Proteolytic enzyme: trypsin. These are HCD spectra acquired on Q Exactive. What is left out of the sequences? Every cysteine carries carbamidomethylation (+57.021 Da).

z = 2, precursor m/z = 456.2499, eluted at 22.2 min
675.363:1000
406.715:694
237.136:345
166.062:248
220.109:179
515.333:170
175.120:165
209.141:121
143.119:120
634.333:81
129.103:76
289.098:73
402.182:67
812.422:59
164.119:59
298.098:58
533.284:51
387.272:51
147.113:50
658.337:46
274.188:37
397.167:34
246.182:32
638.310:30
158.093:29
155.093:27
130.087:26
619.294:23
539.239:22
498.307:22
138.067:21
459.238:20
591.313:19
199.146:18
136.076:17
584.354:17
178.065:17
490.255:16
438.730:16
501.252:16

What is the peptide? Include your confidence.
VHCQLVR, very high

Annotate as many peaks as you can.
175.120 -> y1, 274.188 -> y2, 387.272 -> y3, 515.333 -> y4, 675.363 -> y5, 812.422 -> y6, 406.715 -> y6++, 237.136 -> b2, 397.167 -> b3, 638.310 -> b5, 158.093 -> y1-NH3, 498.307 -> y4-NH3, 658.337 -> y5-NH3, 209.141 -> a2, 289.098 -> int CQ, 298.098 -> int HC, 402.182 -> int CQL, 501.252 -> int CQLV, 539.239 -> int HCQL

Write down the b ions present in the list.
b2, b3 and b5.